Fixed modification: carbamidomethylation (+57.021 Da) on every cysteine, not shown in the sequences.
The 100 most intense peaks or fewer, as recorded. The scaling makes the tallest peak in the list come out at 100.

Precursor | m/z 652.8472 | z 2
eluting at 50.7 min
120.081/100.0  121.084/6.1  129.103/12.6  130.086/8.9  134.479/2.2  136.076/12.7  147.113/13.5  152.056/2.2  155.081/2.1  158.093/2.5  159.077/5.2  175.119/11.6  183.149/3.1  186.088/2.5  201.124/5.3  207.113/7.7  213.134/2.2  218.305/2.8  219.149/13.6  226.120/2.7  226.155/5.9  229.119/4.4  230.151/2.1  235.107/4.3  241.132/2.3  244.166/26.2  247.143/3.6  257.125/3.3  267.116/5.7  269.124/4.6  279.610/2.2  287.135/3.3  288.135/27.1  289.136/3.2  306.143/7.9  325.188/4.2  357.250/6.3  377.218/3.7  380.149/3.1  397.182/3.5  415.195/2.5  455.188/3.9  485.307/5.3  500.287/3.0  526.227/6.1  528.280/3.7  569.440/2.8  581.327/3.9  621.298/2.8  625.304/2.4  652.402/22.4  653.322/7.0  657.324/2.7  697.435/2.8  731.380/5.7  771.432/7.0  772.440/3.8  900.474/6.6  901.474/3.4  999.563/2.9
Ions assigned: 147.113 -> y1 +K | 244.166 -> y2 +P | 357.250 -> y3 +L | 485.307 -> y5 +GA | 771.432 -> y8 +GTQ | 900.474 -> y9 +E | 999.563 -> y10 +V | 500.287 -> y10++ | 159.077 -> b2 +AS | 306.143 -> b3 +F | 129.103 -> y1-H2O | 130.086 -> y1-NH3 | 226.155 -> y2-H2O | 377.218 -> y8-H2O++ | 288.135 -> b3-H2O | 158.093 -> internal QG-CO | 186.088 -> internal QG | 201.124 -> internal VE-CO | 207.113 -> internal SF-CO | 219.149 -> internal FV-CO | 229.119 -> internal VE | 235.107 -> internal SF | 247.143 -> internal FV | 257.125 -> internal QGA | 269.124 -> internal GTQ-H2O | 287.135 -> internal GTQ | 120.081 -> imm. F | 121.084 -> imm. F M+1 | 289.136 -> b3-H2O M+1 | 772.440 -> y8 M+1 | 901.474 -> y9 M+1
Putative peptide: ASFVEGTQGALPK
Estimated probability: 99%
Competing matches: none in contention
Modified residues: none
Elemental formula: C58H93N15O19
Theoretical neutral mass: 1303.6772 Da
From protein: Amino acid deaminase (aad, B4EZ74)
Residues: 41-53
Species: Proteus mirabilis
Order not fixed by the main ion series: A1-S2, G6-Q8, G9-A10

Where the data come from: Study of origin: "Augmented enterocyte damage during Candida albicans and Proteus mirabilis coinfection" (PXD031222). The study covers Candida albicans and Proteus mirabilis HI4320. Sample conditions: strain: HI4320; medium: KBM cell culture medium; treatment: none (unconditioned medium); time: 5 h. Cleavage enzyme: trypsin. The data come from Q Exactive HF.